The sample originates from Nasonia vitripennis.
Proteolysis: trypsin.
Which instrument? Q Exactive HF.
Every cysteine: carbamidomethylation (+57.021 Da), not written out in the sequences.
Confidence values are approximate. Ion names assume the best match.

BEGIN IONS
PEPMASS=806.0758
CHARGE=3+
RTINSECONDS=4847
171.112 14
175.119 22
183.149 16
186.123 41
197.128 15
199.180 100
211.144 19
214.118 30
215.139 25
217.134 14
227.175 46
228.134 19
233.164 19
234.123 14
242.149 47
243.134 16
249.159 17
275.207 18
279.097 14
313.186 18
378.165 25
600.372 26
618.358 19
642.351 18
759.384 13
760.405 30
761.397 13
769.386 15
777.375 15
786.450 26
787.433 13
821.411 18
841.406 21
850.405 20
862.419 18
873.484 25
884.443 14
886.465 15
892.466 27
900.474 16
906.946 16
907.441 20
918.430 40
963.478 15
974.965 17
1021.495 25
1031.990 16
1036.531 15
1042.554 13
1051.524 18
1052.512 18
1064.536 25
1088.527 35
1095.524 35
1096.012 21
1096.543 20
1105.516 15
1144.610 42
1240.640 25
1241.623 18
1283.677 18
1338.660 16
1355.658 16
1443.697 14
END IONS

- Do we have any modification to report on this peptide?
  Reportable modification: yes; deamidation on N10.

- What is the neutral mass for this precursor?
  Neutral mass: 2415.206 Da; formula: (m/z − 1.00728) × 3.

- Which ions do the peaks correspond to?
  275.207 = y2 | 600.372 = y5 | 760.405 = y6 | 873.484 = y7 | 1240.640 = y10 | 1355.658 = y11 | 850.405 = y14++ | 906.946 = y15++ | 1095.524 = y18++ | 227.175 = b2 | 777.375 = y13-NH3++ | 841.406 = y14-H2O++ | 199.180 = a2 | 378.165 = int YDV | 907.441 = y15++ M+1

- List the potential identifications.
  LIYDVIEQSN[+0.9840]GFYICPIDKK
Match confidence: high
Alternatives: none found

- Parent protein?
  phosphoserine transaminase (100116064, A0A7M7LLB6), residues 276 to 295.